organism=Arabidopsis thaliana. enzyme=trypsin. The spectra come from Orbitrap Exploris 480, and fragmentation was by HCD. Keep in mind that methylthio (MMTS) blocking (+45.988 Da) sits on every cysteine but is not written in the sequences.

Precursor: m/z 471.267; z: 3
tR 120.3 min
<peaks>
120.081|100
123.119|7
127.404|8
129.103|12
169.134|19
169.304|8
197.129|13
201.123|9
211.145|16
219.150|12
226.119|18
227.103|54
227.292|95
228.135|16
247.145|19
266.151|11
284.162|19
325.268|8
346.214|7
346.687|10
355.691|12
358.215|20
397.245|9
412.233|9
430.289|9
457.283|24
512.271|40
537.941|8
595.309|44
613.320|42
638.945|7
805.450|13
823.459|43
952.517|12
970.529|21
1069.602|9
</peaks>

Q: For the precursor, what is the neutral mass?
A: 1410.779 Da, calculated as (m/z − 1.00728) × 3.

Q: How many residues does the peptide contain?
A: Residue count: 13.

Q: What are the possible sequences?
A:
#1 PVSLDTPLFVVQP | confident

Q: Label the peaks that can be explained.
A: 120.081 -> immonium F, 169.134 -> a2, 197.129 -> b2, 201.123 -> int(SL), 211.145 -> int(PL), 219.150 -> int(FV-CO), 226.119 -> y2-H2O, 227.103 -> y2-NH3, 228.135 -> int(VQ), 247.145 -> int(FV), 266.151 -> b3-H2O, 284.162 -> b3, 346.214 -> int(FVV), 358.215 -> int(PLF), 397.245 -> b4, 457.283 -> int(PLFV), 512.271 -> b5, 595.309 -> b6-H2O, 613.320 -> b6, 805.450 -> b8-H2O, 823.459 -> b8, 952.517 -> b9-H2O, 970.529 -> b9, 1069.602 -> b10

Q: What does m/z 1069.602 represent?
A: At m/z 1069.602: b10, corresponding to the first 10 residues (PVSLDTPLFV), charge 1+.

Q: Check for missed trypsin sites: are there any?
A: Missed cleavages: none.

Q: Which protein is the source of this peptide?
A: Biotin carboxyl carrier protein of acetyl-CoA carboxylase 1, chloroplastic (BCCP1, Q42533), residues 268 to 280; the same sequence is also encoded elsewhere (other genes: 1).

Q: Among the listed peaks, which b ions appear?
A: b2, b3, b4, b5, b6, b8, b9 and b10.